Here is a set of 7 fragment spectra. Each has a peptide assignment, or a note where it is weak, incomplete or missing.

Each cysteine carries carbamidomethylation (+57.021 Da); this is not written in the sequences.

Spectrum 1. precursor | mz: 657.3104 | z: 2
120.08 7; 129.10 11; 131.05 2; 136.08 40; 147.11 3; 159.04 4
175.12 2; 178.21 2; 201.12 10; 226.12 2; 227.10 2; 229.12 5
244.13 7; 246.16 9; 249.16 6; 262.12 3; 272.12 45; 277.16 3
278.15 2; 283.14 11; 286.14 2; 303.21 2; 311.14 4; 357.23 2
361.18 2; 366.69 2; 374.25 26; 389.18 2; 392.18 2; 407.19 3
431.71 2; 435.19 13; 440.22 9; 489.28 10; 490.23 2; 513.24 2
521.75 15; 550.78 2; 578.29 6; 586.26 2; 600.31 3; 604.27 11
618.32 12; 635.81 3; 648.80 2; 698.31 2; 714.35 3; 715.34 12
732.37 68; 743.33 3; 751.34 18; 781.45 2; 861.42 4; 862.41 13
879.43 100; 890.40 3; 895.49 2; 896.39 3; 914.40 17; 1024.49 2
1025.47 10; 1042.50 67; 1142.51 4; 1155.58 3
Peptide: [+42.0106]-DIYFNEDARK picked at isotope +1
Est. probability: 90%
Could also be: none close
Elemental formula: C58H85N15O20
Assignments: 120.08 = imm(F), 129.10 = y1-18, 136.08 = imm(Y), 147.11 = y1, 249.16 = internal-IY-28, 262.12 = internal-FN, 277.16 = internal-IY, 283.14 = internal-YF-28, 303.21 = y2, 311.14 = internal-YF, 357.23 = y3-17, 366.69 = y6^2, 374.25 = y3, 431.71 = y7-17^2, 440.22 = y7^2, 489.28 = y4, 513.24 = y8-17^2, 521.75 = y8^2, 578.29 = y9^2, 600.31 = y5-18, 618.32 = y5, 714.35 = y6-18, 715.34 = y6-17, 732.37 = y6, 861.42 = y7-18, 862.41 = y7-17, 879.43 = y7, 1024.49 = y8-18, 1025.47 = y8-17, 1042.50 = y8, 1155.58 = y9

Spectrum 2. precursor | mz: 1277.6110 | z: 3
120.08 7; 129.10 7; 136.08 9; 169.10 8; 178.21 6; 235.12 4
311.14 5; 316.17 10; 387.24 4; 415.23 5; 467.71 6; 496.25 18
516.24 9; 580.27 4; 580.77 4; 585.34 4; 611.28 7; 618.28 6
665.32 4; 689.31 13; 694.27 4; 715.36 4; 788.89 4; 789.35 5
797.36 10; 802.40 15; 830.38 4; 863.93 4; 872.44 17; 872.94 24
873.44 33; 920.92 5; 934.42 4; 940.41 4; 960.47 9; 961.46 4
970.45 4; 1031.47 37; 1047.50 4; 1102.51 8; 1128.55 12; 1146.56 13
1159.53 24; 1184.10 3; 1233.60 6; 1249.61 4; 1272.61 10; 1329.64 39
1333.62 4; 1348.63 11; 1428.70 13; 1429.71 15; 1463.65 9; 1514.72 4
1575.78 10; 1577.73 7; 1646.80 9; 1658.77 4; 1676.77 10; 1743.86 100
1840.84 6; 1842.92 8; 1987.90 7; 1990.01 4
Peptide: KSSDAEALASSVSDN[+0.9840]GGVYFVPAFVGLGAPHWDSYAR picked at isotope +2
Est. probability: 99%
Could also be: none close
Elemental formula: C172H250N44O56
Assignments: 120.08 = imm(F), 136.08 = imm(Y), 169.10 = internal-PA, 235.12 = internal-PH, 311.14 = internal-YF, 316.17 = internal-PAF, 415.23 = internal-FVPA, 467.71 = y7^2, 496.25 = y4, 516.24 = y8^2, 580.27 = y10^2, 580.77 = y10^2 isotope, 585.34 = internal-PAFVGL, 611.28 = y5, 618.28 = b6, 665.32 = y12^2, 689.31 = b7, 789.35 = b17^2, 797.36 = y6, 802.40 = b8, 863.93 = y16-17^2, 872.44 = y16^2, 872.94 = y16^2 isotope, 873.44 = b9, 934.42 = y7, 960.47 = b10, 961.46 = b10 isotope, 1031.47 = y8, 1047.50 = b11, 1102.51 = y9, 1128.55 = b12-18, 1146.56 = b12, 1159.53 = y10, 1233.60 = b13, 1272.61 = y11, 1329.64 = y12, 1333.62 = y25-17^2, 1348.63 = b14, 1428.70 = y13, 1429.71 = y13 isotope, 1463.65 = b15, 1575.78 = y14, 1646.80 = y15, 1658.77 = b18-18, 1676.77 = b18, 1743.86 = y16, 1842.92 = y17, 1990.01 = y18

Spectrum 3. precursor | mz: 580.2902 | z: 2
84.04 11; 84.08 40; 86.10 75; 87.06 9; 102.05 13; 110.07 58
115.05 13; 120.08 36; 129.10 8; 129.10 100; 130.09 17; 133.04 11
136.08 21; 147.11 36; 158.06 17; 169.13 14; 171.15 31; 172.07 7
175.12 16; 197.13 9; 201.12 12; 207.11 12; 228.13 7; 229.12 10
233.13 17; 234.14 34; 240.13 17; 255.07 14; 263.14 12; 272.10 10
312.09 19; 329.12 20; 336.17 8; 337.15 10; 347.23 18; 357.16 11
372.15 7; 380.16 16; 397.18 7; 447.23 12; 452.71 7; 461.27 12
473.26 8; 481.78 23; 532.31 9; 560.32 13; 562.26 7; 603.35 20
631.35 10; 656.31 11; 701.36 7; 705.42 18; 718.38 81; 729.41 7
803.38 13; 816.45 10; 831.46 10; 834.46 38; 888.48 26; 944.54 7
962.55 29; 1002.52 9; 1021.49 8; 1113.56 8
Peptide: [+42.0106]-NN[+0.9840]GIN[+0.9840]AANLSK
Est. probability: 40%
Could also be: [+42.0106]-NNGIN[+0.9840]AANLSK picked at isotope +1 25%; [+42.0106]-N[+0.9840]NGIN[+0.9840]AANLSK 20%
Assignments for the leading candidate: 84.08 = imm(K-17), 86.10 = imm(L/I), 87.06 = imm(N), 129.10 = y1-18, 130.09 = y1-17, 147.11 = y1, 234.14 = y2, 347.23 = y3, 372.15 = internal-N[+0.9840]AAN, 461.27 = y4, 532.31 = y5, 603.35 = y6, 718.38 = y7, 831.46 = y8, 888.48 = y9

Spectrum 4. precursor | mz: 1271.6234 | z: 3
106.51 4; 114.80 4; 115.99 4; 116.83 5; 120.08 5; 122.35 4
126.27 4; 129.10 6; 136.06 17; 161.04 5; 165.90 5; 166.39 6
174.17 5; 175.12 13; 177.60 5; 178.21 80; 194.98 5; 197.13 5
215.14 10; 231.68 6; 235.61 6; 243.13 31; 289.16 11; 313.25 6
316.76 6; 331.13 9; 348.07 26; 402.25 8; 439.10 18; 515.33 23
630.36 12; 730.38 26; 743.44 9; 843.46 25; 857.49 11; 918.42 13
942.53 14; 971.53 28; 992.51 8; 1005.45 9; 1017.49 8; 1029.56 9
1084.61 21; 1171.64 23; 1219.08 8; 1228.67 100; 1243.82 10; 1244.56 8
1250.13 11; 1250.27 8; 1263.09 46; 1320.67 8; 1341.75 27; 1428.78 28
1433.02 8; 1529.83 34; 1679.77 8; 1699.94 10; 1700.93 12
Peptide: IELGEDNFVSKN[+0.9840]NM[+15.9949]STTDTGITSLGSLNNLDLINR
Est. probability: 40%
Could also be: IELGEDNFVSKNN[+0.9840]M[+15.9949]STTDTGITSLGSLNNLDLINR 35%; IELGEDNFVSKNNM[+15.9949]STTDTGITSLGSLNNLDLINR picked at isotope +1 15%
Deamidation and a 13C precursor both add about 1 Da.
Assignments for the leading candidate: 120.08 = imm(F), 175.12 = y1, 215.14 = a2, 243.13 = b2, 289.16 = y2, 402.25 = y3, 515.33 = y4, 630.36 = y5, 743.44 = y6, 857.49 = y7, 918.42 = b8, 971.53 = y8, 1017.49 = b9, 1084.61 = y9, 1171.64 = y10, 1228.67 = y11, 1341.75 = y12, 1428.78 = y13, 1529.83 = y14, 1699.94 = y16, 1700.93 = y16 isotope

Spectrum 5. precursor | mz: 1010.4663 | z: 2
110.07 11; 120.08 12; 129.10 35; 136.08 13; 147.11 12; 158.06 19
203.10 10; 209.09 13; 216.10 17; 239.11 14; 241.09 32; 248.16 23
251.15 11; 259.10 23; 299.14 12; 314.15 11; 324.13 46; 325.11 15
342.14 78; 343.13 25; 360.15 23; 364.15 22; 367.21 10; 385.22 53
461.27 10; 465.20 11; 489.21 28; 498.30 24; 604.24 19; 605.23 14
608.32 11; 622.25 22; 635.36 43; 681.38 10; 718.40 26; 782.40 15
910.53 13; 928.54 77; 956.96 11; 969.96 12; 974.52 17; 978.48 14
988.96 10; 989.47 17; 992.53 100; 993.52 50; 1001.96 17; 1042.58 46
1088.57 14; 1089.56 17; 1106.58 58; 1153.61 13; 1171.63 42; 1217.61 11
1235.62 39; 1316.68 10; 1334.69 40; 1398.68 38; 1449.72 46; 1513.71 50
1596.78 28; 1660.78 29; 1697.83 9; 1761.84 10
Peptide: [+42.0106]-N[+0.9840]TTFDYENPLM[+15.9949]HIHTK
Est. probability: 90%
Could also be: none close
Elemental formula: C89H130N22O30S
Assignments: 110.07 = imm(H), 120.08 = imm(F), 129.10 = y1-18, 136.08 = imm(Y), 147.11 = y1, 203.10 = internal-TT, 239.11 = internal-HT, 248.16 = y2, 251.15 = internal-HI, 364.15 = internal-TFD, 367.21 = y3-18, 385.22 = y3, 465.20 = internal-TTFD, 498.30 = y4, 608.32 = internal-PLM[+15.9949]HI, 635.36 = y5, 718.40 = y6-64, 782.40 = y6, 928.54 = y8-64, 974.52 = y8-18, 992.53 = y8, 993.52 = y8 isotope, 1001.96 = prec-17^2, 1042.58 = y9-64, 1088.57 = y9-18, 1089.56 = y9-17, 1106.58 = y9, 1171.63 = y10-64, 1217.61 = y10-18, 1235.62 = y10, 1334.69 = y11-64, 1398.68 = y11, 1449.72 = y12-64, 1513.71 = y12, 1596.78 = y13-64, 1660.78 = y13, 1697.83 = y14-64, 1761.84 = y14

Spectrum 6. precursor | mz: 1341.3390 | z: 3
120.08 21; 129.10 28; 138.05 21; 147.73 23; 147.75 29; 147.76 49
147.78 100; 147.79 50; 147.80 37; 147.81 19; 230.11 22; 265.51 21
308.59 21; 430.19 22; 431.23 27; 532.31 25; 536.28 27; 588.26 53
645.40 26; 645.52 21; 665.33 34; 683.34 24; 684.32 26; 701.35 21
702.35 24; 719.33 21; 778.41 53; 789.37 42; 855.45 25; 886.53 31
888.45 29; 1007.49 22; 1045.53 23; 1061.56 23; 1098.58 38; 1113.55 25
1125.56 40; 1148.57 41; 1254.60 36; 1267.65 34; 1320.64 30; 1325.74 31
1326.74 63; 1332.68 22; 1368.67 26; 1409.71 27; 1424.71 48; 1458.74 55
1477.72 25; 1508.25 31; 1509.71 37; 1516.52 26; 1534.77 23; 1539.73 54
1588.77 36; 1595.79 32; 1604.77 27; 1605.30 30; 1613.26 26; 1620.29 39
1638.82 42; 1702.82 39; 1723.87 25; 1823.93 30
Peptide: none found

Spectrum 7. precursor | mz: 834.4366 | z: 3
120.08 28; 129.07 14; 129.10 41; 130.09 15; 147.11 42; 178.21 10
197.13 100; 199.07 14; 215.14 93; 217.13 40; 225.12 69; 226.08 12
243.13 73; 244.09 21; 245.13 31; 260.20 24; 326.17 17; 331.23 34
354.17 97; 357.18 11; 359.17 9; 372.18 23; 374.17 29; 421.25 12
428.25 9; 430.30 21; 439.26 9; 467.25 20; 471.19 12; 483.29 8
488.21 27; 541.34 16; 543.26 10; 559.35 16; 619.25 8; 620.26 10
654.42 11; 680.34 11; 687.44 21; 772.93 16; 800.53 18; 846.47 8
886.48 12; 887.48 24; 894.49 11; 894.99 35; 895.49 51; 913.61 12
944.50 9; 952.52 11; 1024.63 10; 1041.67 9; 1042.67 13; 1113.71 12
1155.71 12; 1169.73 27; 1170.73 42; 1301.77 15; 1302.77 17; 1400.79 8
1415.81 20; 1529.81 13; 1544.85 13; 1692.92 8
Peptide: none found

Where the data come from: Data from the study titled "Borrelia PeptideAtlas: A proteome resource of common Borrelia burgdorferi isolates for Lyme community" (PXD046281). The sample derives from Borreliella burgdorferi. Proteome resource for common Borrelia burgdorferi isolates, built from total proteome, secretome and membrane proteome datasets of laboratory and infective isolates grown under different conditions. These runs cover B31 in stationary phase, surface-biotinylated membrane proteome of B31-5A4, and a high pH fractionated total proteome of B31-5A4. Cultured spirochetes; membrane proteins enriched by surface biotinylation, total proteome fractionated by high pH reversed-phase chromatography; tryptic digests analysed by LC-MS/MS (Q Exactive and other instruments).